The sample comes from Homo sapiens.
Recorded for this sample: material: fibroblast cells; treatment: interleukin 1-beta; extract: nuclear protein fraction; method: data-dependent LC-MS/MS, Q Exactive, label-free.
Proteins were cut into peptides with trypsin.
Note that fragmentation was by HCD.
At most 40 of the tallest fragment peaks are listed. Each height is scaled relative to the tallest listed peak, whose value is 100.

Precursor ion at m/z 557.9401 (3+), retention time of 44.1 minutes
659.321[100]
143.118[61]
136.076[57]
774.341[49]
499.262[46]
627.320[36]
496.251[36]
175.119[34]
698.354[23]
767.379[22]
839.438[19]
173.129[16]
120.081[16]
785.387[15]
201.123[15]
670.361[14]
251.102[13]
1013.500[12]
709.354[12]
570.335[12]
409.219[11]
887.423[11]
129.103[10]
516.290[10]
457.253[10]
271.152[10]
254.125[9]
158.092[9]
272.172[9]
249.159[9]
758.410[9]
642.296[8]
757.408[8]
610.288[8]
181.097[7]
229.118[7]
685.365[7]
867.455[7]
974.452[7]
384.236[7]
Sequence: NRIDQASLDYSYAR [confident]
Molecular formula: C71H110N22O25
Protein match: RAB6-interacting golgin (GORAB, Q5T7V8)
Residues: 208-221
Observed mass: 1670.798 Da
Order not fixed by the main ion series: N1-R2, Y12-A13
What each peak is: 136.076 imm. Y | 158.092 y1-NH3 | 173.129 int SL-CO | 175.119 y1 | 201.123 int SL | 229.118 int ID | 251.102 int YS | 254.125 b2-NH3 | 271.152 b2 | 384.236 b3 | 409.219 y3 | 496.251 y4 | 499.262 b4 | 610.288 b5-NH3 | 627.320 b5 | 670.361 a6 | 698.354 b6 | 767.379 b7-H2O | 774.341 y6 | 785.387 b7 | 887.423 y7 | 974.452 y8 | 1013.500 b9